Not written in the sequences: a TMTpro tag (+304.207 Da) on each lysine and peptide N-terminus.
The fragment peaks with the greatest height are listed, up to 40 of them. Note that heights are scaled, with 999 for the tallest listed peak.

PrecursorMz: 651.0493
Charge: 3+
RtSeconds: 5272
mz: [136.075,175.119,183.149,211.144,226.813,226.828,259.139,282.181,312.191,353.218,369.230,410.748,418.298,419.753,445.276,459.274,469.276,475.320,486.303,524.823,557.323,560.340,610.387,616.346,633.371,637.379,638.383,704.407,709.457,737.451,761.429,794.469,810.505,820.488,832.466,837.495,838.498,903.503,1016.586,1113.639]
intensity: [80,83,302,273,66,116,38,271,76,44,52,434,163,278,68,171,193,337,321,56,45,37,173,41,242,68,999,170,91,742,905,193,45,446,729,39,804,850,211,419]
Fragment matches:
- immonium Y, 136.075
- y_1, 175.119
- PL-CO internal, 183.149
- PL internal, 211.144
- y_2-NH3, 259.139
- PLA internal, 282.181
- TPL internal, 312.191
- PLAA internal, 353.218
- b_1, 418.298
- y_4-NH3, 469.276
- b_2, 475.320
- y_4, 486.303
- y_11++, 557.323
- a_3, 610.387
- y_5-NH3, 616.346
- y_5, 633.371
- b_3, 638.383
- y_6, 704.407
- a_4, 709.457
- b_4, 737.451
- y_7, 761.429
- a_5, 810.505
- b_5-H2O, 820.488
- y_8, 832.466
- b_5, 838.498
- y_9, 903.503
- y_10, 1016.586
- y_11, 1113.639
Candidate peptides:
  LGYVTPLAAGAFPLTR (confidence 0.99)
Calculated monoisotopic mass: 1950.1263 Da; Cleavages seen: 13 of 15; Neutral mass: 1950.126 Da; Residues the ladder does not order: P13-T15

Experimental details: Digestion was done with trypsin. MS/MS acquired on Orbitrap Fusion Lumos.